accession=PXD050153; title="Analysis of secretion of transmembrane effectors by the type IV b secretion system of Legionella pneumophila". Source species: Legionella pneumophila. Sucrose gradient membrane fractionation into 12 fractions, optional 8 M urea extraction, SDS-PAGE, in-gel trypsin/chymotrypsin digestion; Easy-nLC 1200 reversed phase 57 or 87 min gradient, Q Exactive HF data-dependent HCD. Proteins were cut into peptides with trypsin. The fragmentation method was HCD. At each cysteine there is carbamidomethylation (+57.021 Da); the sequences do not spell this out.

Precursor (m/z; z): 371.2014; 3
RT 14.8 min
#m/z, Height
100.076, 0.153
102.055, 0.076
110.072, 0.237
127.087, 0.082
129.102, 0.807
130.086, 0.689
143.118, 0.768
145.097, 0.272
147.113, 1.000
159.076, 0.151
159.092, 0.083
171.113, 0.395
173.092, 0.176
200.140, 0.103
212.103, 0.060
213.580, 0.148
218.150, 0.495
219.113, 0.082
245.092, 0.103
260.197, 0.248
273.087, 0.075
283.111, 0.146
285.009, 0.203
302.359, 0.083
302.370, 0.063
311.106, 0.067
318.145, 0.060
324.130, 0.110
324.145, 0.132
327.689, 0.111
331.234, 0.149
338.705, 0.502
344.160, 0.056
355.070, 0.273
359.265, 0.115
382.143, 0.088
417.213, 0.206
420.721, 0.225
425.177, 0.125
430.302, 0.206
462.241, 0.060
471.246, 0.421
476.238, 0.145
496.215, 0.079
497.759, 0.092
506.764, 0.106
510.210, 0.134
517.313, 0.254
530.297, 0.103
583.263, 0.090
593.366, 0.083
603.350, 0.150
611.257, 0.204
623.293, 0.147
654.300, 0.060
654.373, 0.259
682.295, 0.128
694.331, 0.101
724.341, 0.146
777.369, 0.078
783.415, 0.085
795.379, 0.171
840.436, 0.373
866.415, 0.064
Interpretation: VATGEHWIAK
Chance of being right: 0.99
Modified residues: none | Mass error: +0.2 ppm | Intensity explained: 62% | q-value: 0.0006
Ions assigned: 102.055 immonium E, 110.072 immonium H, 129.102 y(1)-H2O, 130.086 y(1)-NH3, 143.118 a(2), 145.097 int. AT-CO, 147.113 y(1), 159.076 int. TG, 159.092 immonium W, 171.113 b(2), 173.092 int. AT, 200.140 y(2)-H2O, 218.150 y(2), 324.130 int. GEH, 324.145 int. HW, 327.689 y(5)++, 331.234 y(3), 420.721 y(7)++, 425.177 int. TGEH, 462.241 y(8)-H2O++, 471.246 y(8)++, 497.759 y(9)-H2O++, 506.764 y(9)++, 510.210 int. GEHW, 517.313 y(4), 654.373 y(5), 783.415 y(6), 840.436 y(7)